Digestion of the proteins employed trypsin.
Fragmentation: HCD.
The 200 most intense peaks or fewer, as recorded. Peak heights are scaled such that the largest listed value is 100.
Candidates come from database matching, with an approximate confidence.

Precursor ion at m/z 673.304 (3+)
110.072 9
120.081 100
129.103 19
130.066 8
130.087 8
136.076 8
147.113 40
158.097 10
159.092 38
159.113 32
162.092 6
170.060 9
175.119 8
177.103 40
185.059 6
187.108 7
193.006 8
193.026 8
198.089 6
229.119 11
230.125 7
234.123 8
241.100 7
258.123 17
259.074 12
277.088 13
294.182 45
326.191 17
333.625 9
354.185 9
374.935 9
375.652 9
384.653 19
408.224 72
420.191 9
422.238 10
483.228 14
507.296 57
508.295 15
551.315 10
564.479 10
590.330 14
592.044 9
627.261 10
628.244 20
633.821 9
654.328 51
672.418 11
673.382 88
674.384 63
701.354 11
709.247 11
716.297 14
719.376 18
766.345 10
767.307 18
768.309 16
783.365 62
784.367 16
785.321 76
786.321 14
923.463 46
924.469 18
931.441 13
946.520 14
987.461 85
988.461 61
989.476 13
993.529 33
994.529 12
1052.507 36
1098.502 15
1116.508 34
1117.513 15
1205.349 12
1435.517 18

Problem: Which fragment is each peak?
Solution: y1 = 147.113, y2 = 294.182, y3 = 408.224, y4 = 507.296, y5 = 654.328, y6 = 783.365, y8 = 987.461, y9 = 1116.508, b2 = 258.123, b7 = 716.297, y1-H2O = 129.103, y1-NH3 = 130.087, y5-CH4SO = 590.330, y6-CH4SO = 719.376, y6-NH3 = 766.345, y8-CH4SO = 923.463, y9-CH4SO = 1052.507, y9-H2O = 1098.502, b6-H2O = 627.261, b6-NH3 = 628.244, b8-H2O = 785.321, int(SV-CO) = 159.113, int(SV) = 187.108, int(VE) = 229.119, immonium F = 120.081, immonium W = 159.092, y4 iso1 = 508.295, y6 iso1 = 784.367, b8-H2O iso1 = 786.321, y8-CH4SO iso1 = 924.469, y8 iso1 = 988.461, y9 iso1 = 1117.513

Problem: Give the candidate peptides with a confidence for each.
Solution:
#1 WASENGASVEGFEM(ox)VNFK, probability 99%